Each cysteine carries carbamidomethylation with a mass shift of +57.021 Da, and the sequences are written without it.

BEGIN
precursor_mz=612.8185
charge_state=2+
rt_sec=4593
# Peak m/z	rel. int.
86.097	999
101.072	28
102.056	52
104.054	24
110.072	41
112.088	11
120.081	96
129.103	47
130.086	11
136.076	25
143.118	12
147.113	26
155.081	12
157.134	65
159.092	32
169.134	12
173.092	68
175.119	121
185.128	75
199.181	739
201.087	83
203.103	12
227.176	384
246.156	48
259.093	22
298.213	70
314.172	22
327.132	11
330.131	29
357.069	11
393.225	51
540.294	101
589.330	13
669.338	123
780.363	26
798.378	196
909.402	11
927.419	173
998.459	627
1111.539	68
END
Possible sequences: {"LLAEEEFFAR": "confident"}
Theoretical neutral mass: 1223.6186 Da
Mass error: +3.1 ppm
Backbone bonds with an ion: 9 of 9
Observed mass: 1223.622 Da
Order not shown by the fragments: none
What each peak is: 86.097 imm L/I, 102.056 imm E, 112.088 imm R-NH3, 120.081 imm F, 157.134 internal LA-CO, 173.092 internal AE-CO, 175.119 y1, 185.128 internal LA, 199.181 a2, 201.087 internal AE, 227.176 b2, 246.156 y2, 259.093 internal EE, 298.213 b3, 314.172 internal LAE, 330.131 internal AEE, 393.225 y3, 540.294 y4, 669.338 y5, 780.363 y6-H2O, 798.378 y6, 927.419 y7, 998.459 y8, 1111.539 y9

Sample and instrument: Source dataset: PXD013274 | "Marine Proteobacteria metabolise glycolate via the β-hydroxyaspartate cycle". organism=Paracoccus denitrificans PD1222. The sample: strain: PD1222; material: cells; time: mid-exponential phase; extract: SDS lysate, tryptic peptides (SP3). Proteolytic enzyme: trypsin. The mass spectrometer was Q Exactive.